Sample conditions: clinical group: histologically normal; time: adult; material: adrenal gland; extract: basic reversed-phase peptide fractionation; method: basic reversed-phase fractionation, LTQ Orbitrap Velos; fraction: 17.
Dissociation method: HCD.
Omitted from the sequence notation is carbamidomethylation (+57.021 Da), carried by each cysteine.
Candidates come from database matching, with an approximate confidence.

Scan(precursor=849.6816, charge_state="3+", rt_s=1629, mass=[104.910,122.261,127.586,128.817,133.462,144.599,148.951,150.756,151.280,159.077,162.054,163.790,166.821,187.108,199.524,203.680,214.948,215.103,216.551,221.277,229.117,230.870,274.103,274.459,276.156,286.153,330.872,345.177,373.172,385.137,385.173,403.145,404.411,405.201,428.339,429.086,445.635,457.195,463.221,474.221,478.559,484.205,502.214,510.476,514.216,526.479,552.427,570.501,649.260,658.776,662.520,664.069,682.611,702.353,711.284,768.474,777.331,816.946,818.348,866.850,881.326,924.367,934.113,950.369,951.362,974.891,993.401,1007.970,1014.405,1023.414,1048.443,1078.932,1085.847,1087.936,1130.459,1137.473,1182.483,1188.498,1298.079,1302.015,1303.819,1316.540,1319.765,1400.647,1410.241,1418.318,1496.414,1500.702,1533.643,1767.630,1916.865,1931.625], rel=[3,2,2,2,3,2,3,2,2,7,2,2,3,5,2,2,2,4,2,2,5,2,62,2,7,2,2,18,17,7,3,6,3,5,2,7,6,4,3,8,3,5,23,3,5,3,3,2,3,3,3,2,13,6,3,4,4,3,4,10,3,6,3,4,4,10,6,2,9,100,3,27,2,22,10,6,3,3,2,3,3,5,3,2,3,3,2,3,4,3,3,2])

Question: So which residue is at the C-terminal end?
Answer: K, lysine.

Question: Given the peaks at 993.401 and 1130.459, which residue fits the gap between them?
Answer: Between the peaks lies a gap of 137.058, matching histidine (H), for which the residue mass is 137.059.

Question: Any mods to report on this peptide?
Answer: Nope.

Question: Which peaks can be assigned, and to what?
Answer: y2 (276.156), y3 (405.201), y6 (777.331), y8 (993.401), y9 (1130.459), y10 (1316.540), y10^2 (658.776), y14^2 (866.850), y15^2 (924.367), y16^2 (974.891), y17^2 (1023.414), y18^2 (1087.936), y19^2 (1137.473), b2 (159.077), b3 (274.103), b4 (373.172), b5 (502.214), y17-H2O^2 (1014.405), y18-H2O^2 (1078.932), b5-H2O (484.205), a4 (345.177), a5 (474.221), internal DV-CO (187.108), internal DV (215.103), internal VE (229.117), internal PTDA (385.173), internal DAES (403.145), internal PTDAE (514.216)

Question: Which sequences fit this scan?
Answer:
- TGDVEPTDAESEWHSENEEEEK | confident, 99%

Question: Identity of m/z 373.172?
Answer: m/z 373.172, ion b4, the first 4 residues (TGDV), charge 1+.